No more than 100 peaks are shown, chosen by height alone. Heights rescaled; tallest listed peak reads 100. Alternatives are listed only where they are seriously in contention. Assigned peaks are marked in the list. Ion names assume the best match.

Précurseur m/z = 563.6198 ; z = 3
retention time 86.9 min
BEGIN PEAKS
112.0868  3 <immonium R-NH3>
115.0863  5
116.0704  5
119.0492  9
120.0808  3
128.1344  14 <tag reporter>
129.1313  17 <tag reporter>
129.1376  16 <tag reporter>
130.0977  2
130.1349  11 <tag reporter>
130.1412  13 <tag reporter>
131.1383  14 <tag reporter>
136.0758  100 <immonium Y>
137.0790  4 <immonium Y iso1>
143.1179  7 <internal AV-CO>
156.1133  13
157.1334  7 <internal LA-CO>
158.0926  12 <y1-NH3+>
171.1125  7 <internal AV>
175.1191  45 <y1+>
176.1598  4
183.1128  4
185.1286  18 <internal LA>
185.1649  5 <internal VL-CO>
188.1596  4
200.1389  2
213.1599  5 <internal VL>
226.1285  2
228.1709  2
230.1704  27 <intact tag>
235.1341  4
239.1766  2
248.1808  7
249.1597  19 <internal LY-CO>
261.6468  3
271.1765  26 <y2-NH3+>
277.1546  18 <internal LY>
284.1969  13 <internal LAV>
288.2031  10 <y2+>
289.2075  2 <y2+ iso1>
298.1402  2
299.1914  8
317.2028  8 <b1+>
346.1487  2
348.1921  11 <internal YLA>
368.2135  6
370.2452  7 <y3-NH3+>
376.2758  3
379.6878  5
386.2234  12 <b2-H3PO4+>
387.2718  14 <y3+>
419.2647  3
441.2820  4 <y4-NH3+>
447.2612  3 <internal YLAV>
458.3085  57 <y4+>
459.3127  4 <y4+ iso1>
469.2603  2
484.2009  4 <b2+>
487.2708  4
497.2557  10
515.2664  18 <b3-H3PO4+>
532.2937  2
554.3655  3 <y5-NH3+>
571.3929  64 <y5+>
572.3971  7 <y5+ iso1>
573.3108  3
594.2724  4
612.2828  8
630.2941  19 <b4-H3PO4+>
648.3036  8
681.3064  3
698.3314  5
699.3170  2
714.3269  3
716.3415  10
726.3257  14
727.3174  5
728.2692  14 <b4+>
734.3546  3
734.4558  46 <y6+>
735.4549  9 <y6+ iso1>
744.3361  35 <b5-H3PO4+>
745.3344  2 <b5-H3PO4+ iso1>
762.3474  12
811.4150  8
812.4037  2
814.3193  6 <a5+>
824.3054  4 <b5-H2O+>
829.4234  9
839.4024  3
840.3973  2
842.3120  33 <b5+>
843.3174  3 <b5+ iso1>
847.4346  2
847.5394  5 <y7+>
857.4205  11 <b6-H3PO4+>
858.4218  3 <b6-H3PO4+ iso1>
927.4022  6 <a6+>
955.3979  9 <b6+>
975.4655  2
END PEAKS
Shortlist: {"[TMT6plex]-SS[Phospho]EDNLYLAVLR": 0.95}
Modified residues: a TMT 6/10/11-plex tag on the N-terminus and phosphorylation on S2 | Chemical formula: C68[13C]4H119N17[15N]O26P | Share of listed intensity explained: 78% | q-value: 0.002 | Taxon: Homo sapiens | Observed mass: 1687.838 Da | Peptide ends: one end was not made by the enzyme | Stretches of unproven order: E3-D4

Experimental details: Derived from Homo sapiens. Experimental condition: strain: KKU-213; material: biliary tract cancer cells; extract: IMAC phosphopeptide enrichment. The peptides come from proteins digested with trypsin. The experiment used Q Exactive as its mass spectrometer.